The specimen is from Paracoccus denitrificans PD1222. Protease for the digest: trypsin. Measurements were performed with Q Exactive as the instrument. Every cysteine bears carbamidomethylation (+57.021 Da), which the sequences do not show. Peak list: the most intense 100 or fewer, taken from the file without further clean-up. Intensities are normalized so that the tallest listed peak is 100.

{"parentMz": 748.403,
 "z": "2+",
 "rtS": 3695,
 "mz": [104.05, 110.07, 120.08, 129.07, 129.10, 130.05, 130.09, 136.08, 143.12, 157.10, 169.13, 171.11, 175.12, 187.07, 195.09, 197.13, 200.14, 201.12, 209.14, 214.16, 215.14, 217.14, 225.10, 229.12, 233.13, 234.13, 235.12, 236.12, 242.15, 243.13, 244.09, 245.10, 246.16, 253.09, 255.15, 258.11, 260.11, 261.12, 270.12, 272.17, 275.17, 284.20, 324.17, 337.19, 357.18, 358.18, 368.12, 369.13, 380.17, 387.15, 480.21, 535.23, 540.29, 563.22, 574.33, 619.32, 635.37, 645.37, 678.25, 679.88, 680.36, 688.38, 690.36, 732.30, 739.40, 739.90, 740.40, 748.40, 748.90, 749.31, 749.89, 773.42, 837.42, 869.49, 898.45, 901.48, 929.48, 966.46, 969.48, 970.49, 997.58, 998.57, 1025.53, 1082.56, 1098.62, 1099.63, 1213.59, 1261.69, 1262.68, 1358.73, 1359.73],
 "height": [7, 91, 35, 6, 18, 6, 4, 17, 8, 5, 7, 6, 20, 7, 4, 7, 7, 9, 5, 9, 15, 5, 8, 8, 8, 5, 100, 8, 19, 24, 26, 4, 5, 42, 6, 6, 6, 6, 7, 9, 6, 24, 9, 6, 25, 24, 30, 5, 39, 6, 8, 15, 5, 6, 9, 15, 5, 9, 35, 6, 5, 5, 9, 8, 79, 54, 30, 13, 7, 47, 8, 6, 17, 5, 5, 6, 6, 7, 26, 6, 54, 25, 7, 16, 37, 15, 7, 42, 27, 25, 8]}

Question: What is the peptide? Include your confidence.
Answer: HPYTQGLLNSLPR
Posterior probability: 0.99
Other candidates: none close

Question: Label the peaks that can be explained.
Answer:
- y1+, 175.12
- y2+, 272.17
- y9+, 997.58
- y10+, 1098.62
- y11+, 1261.69
- y12+, 1358.73
- y12++, 679.88
- b2+, 235.12
- y2-NH3+, 255.15
- b3-H2O+, 380.17
- precursor-H2O++, 739.40
- precursor++, 748.40
- int GL-CO, 143.12
- int GL, 171.11
- int SL, 201.12
- int PY-CO, 233.13
- int PY, 261.12
- int GLL, 284.20
- imm(H), 110.07
- imm(Y), 136.08
- b2+ iso1, 236.12
- precursor-H2O++ iso1, 739.90
- precursor-H2O++ iso2, 740.40
- precursor++ iso1, 748.90
- y10+ iso1, 1099.63
- y11+ iso1, 1262.68
- y12+ iso1, 1359.73

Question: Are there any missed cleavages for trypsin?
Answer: No, none.

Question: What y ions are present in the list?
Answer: y1, y2, y9, y10, y11 and y12.